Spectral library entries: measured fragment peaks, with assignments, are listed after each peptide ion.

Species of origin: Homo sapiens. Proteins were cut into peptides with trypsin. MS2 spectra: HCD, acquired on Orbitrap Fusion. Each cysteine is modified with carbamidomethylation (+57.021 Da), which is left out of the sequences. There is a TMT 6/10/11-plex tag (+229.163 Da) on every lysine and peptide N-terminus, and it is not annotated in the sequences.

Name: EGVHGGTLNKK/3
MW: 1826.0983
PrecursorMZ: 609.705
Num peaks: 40
156.123 7
173.150 8
175.118 15
226.265 21
230.169 100 whole tag
248.180 27
275.192 8
301.244 7
331.214 7 a1
359.213 16 b1
376.276 24 y1
416.235 19 b2
447.312 8
487.307 20 a3
515.306 19 b3
543.300 9
555.825 9
573.372 17
588.380 19 y7++
604.034 10 precursor-NH3+++
652.359 15 b4
656.405 7
656.904 23 y8++
726.424 9 b10++
734.949 7 y10++
735.444 14
799.472 9
826.982 9
834.992 22
835.489 56
847.569 7 y3
1059.582 7
1060.586 15
1063.596 10
1156.678 7
1175.743 11 y7
1512.840 14
1514.852 8
1516.859 8
1518.863 7
ID confidence: confident

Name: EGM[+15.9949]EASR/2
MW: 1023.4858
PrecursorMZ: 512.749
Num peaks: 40
158.092 8 y1-NH3
175.119 16 y1
226.284 3
230.170 9 whole tag
245.124 8 y2-NH3
248.182 2
270.109 1
316.161 2 y3-NH3
331.175 2
331.219 6 a1
333.188 8 y3
359.211 3 b1
416.234 3 b2
431.229 5
437.732 23
444.747 4
462.230 2 y4
467.239 2
471.746 6
479.764 2
480.268 13
480.751 100 precursor-CH4SO++
499.270 5 b3-CH4SO
505.237 3
517.232 2
563.273 2 b3
574.302 4
600.325 2
602.286 6 y6-CH4SO
628.313 13 b4-CH4SO
692.310 2 b4
699.345 6
731.333 3
758.386 2
768.366 2
786.368 5
787.362 2
788.355 2
802.386 7
803.375 15
ID confidence: confident

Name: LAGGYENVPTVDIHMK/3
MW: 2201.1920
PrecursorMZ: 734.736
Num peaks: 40
136.075 27 immonium Y
171.112 10 internal-PT-CO
181.097 10 internal-PT-H2O
199.107 14 internal-PT
226.081 7 internal-EN-H2O
226.271 12
230.169 30 whole tag
244.093 5 internal-EN
280.165 6
315.258 7 a1
322.690 28 y3++
343.253 15 b1
366.177 6 internal-DIH
376.274 45 y1
379.232 7 y4++
413.202 32 internal-PTVD
414.290 11 b2
471.310 7 b3
498.290 5
507.315 67 y2
517.280 5
528.333 36 b4
585.330 10 y8++
635.355 5
644.373 52 y3
663.407 13
691.397 42 b5
757.459 21 y4
792.448 10 a6
820.440 55 b6
872.484 17 y5
889.457 5
906.487 15 a7
934.481 100 b7
971.546 7 y6
1005.554 14 a8
1033.547 28 b8
1072.601 7 y7
1169.652 26 y8
1445.747 6 b12
ID confidence: confident

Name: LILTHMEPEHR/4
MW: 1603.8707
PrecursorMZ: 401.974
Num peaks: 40
156.077 8
156.592 16 y2++
158.092 8 y1-NH3
175.118 61 y1
193.108 20
195.089 8
214.674 8
221.103 13 internal-TH-H2O
226.253 15
226.283 21
230.169 47 whole tag
233.095 9
239.113 27 internal-TH
269.106 13 internal-HM
269.641 10 y4++
295.151 10 y2-NH3
312.176 72 y2
315.258 24 a1
343.253 100 b1
359.213 10
370.152 9 internal-THM
376.275 10
380.136 11
390.272 7
395.262 17 b5-H2O++
404.266 29 b5++
423.208 24 y3-H2O
428.341 16 a2
441.220 14 y3
456.336 84 b2
468.208 14 y7++
534.301 8 b7++
538.270 45 y4
569.420 28 b3
574.305 8
652.454 17 b4-H2O
667.314 18 y5
670.469 44 b4
703.351 10
798.358 30 y6
ID confidence: confident

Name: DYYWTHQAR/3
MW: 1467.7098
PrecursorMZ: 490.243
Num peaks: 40
132.081 9
136.076 66 immonium Y
158.092 26 y1-NH3
159.075 7
159.091 100 immonium W
173.150 8
175.118 80 y1
226.251 15
226.283 30
230.169 43 whole tag
238.622 10
239.114 12 internal-TH
246.156 14 y2
256.140 24 y4++
266.125 8 internal-HQ
317.201 8 a1
345.195 39 b1
374.213 29 y3
376.275 16
385.217 7
402.245 40
464.269 10
480.265 30 a2
508.259 62 b2
511.273 44 y4
579.297 60
612.316 31 y5
643.326 25 a3
664.344 9
671.322 47 b3
693.339 48
751.372 18
778.431 8
806.411 14
822.407 19
823.409 43
824.423 23
826.419 21
829.399 9
857.405 8 b4
ID confidence: confident

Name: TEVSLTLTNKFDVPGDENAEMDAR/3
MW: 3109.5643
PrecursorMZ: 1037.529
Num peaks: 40
138.054 7
158.092 7 y1-NH3
173.149 6
175.118 23 y1
226.264 11
229.129 6 y2-NH3
230.169 59 whole tag
246.155 100 y2
248.181 8
303.223 6 a1
331.217 10 b1
432.266 6 a2
460.259 28 b2
492.223 8 y4
531.334 7 a3
559.328 16 b3
646.358 17 b4
759.451 19
773.467 8 b10++
806.344 9 y7
833.507 6
842.479 6 b6-H2O
860.492 15 b6
904.513 62 b12++
935.384 27 y8
954.048 13 b13++
955.567 6 b7-H2O
959.331 6
973.573 6 b7
1031.857 5 precursor-NH3+++
1107.420 6
1204.485 50 y11
1205.463 22
1206.449 7
1303.556 33 y12
1418.578 8 y13
1477.220 6
1565.649 7 y14
1650.887 6
1653.885 6
ID confidence: confident